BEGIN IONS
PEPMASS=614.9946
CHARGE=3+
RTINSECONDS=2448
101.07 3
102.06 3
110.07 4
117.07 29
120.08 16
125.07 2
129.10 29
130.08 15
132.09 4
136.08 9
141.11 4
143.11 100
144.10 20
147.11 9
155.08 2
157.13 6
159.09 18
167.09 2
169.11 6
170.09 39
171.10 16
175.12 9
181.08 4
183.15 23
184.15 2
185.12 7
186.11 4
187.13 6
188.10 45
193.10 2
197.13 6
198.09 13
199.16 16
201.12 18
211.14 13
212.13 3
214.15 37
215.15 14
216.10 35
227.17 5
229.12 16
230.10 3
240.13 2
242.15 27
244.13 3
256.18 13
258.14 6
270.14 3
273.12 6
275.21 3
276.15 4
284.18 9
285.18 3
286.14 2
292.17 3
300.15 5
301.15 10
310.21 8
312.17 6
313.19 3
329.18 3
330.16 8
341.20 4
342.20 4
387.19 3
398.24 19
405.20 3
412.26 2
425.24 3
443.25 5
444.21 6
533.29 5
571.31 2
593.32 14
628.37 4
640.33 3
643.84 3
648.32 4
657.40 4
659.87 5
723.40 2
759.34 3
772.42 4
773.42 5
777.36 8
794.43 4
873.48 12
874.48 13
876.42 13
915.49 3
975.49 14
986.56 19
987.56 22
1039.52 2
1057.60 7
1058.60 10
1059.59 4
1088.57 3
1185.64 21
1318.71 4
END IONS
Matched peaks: y1 +K at 147.11 | y2 +E at 276.15 | y3 +E at 405.20 | y4 +K at 533.29 | y5 +D at 648.32 | y6 +E at 777.36 | y7 +V at 876.42 | y8 +V at 975.49 | y9 +I at 1088.57 | y10 +P at 1185.64 | y10^2 at 593.32 | y11^2 +T at 643.84 | b2 +[+57.0215]-SA at 216.10 | b3 +I at 329.18 | b4 +D at 444.21 | y3-18 at 387.19 | b2-18 at 198.09 | b6-18 at 640.33 | a1 at 117.07 | a2 at 188.10 | internal-AID at 300.15 | internal-PIV at 310.21 | internal-DLT at 330.16 | internal-IDL at 342.20 | internal-IDLT at 443.25 | imm(E) at 102.06
Call: [+57.0215]-SAIDLTPIVVEDKEEK
Conf.: more likely than not
Could also be: none
Precursor neutral mass: 1841.962 Da

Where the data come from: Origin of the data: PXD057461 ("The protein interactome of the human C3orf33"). Source organism: Homo sapiens. Experimental condition: strain: U2OS; material: cells; genotype: stable expression of 3xFlag-tagged C3orf33; treatment: anti-Flag affinity purification; medium: DMEM high glucose with 10% FBS; extract: anti-Flag bead eluate (3xFlag peptide competition). enzyme=trypsin. What were the spectra measured on? Q Exactive.